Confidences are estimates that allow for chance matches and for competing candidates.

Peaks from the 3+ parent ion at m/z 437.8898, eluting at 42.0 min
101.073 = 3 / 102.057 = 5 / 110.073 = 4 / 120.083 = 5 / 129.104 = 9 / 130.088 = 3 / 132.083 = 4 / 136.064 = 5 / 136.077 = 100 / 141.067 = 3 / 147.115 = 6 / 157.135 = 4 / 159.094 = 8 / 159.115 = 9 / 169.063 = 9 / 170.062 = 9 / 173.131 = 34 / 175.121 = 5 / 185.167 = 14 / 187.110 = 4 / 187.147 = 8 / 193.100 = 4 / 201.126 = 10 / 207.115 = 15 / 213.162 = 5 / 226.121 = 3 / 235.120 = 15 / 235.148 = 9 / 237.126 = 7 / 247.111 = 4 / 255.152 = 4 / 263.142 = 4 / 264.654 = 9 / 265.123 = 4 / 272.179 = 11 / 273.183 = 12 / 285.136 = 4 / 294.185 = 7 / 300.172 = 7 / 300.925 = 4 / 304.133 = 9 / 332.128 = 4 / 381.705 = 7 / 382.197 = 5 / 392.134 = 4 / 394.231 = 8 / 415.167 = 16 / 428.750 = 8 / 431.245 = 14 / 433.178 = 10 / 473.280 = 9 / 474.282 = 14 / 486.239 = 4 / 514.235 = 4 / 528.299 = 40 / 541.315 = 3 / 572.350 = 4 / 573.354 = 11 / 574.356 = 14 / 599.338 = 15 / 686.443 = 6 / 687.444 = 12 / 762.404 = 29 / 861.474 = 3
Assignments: 147.115 y1 +K; 294.185 y2 +F; 431.245 y3 +H; 528.299 y4 +P; 264.654 y4(2+); 599.338 y5 +A; 300.172 y5(2+); 762.404 y6 +Y; 381.705 y6(2+); 861.474 y7 +V; 129.104 y1-18; 130.088 y1-17; 169.063 b2-18; 332.128 b3-18; 433.178 b4-18; 102.057 a1; 173.131 internal-TV-28; 201.126 internal-TV; 235.120 internal-PH; 235.148 internal-VY-28; 237.126 internal-YT-28; 247.111 internal-YT-18; 263.142 internal-VY; 265.123 internal-YT; 285.136 internal-HF; 110.073 imm. H; 120.083 imm. F; 136.077 imm. Y
Peptide: EGYTVYAPHFK - 99%
Molecular formula: C63H86N14O17; Bonds covered: 7 of 10; Source protein: Alpha/beta fold hydrolase (RAK27_00835, A0AAW9JUP3); Taxon: Carnobacterium maltaromaticum; Order not fixed by the main ion series: E1-T4

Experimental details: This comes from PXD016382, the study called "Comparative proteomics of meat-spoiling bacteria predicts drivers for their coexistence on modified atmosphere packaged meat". Conditions of this sample: material: bacterial cells; medium: meat simulation medium; time: exponential growth phase. The protein sample was treated with trypsin for digestion. Instrument: Q Exactive HF-X, HCD.